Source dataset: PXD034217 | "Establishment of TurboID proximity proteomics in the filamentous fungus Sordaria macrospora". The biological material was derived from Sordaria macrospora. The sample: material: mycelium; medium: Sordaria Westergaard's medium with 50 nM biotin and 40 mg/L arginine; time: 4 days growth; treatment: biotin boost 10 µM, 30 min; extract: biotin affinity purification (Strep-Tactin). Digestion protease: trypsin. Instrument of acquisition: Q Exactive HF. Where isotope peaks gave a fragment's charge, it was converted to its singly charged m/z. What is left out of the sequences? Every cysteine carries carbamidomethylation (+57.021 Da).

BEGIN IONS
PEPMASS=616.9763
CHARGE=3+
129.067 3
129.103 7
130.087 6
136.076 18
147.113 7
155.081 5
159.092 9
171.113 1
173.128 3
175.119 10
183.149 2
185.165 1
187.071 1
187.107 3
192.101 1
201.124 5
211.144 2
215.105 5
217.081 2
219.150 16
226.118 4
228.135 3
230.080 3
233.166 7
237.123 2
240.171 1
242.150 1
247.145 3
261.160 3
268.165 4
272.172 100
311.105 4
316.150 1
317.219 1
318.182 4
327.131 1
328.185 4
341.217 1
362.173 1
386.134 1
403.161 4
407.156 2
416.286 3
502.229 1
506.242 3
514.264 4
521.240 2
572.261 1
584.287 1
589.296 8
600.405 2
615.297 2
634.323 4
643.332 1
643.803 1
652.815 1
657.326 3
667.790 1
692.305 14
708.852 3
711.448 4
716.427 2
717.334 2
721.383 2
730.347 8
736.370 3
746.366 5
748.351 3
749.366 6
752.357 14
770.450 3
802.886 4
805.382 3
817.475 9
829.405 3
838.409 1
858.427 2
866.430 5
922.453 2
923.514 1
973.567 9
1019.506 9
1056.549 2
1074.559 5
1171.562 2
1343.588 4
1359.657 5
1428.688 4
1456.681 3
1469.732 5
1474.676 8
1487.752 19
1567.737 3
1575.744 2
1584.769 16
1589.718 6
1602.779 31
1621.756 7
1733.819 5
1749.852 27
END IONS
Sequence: VFDALNDIHQLEVGIK with a calcium ion in place of two protons (+37.947 Da) (unlocalised)
Conf.: strong, 90%
Protein: Pyruvate carboxylase (SMACR_05967, A0A8S8ZUM7)
Residues: 649-664
Species: Sordaria macrospora
Precursor neutral mass: 1847.907 Da
Ion assignments: 147.113: y1; 317.219: y3; 416.286: y4; 1074.559: y9; 708.852: y12++; 1487.752: y13; 1602.779: y14; 1749.852: y15; 247.145: b2; 362.173: b3; 1589.718: b14; 129.103: y1-H2O; 130.087: y1-NH3; 1056.549: y9-H2O; 643.803: y11-NH3++; 1469.732: y13-H2O; 1584.769: y14-H2O; 866.430: y15-H2O++; 219.150: a2